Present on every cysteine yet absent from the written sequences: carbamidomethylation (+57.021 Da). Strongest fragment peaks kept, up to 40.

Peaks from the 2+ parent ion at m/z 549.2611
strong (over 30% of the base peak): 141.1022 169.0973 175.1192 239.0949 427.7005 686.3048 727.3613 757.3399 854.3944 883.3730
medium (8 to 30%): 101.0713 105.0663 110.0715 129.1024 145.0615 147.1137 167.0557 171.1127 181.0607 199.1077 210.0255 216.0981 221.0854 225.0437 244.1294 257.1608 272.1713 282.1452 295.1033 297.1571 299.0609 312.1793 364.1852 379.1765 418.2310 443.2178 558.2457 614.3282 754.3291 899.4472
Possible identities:
* SGVPAQDMHR 99%
Formula: C44H72N16O15S; Theoretical neutral mass: 1096.5084 Da; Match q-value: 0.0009; Observed mass: 1096.508 Da
Peak labels: 101.0713 imm. Q; 110.0715 imm. H; 141.1022 internal-PA-CO; 145.0615 b2; 169.0973 internal-PA; 175.1192 y1; 244.1294 b3; 297.1571 internal-PAQ; 312.1793 y2; 379.1765 y6²⁺; 427.7005 y7²⁺; 443.2178 y3; 558.2457 y4; 686.3048 y5; 757.3399 y6; 854.3944 y7

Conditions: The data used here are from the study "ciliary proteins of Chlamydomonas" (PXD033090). Sampled organism(s): Chlamydomonas reinhardtii. Proteolysis was carried out with trypsin. Peptides were fragmented with HCD and the spectra were recorded on Q Exactive HF.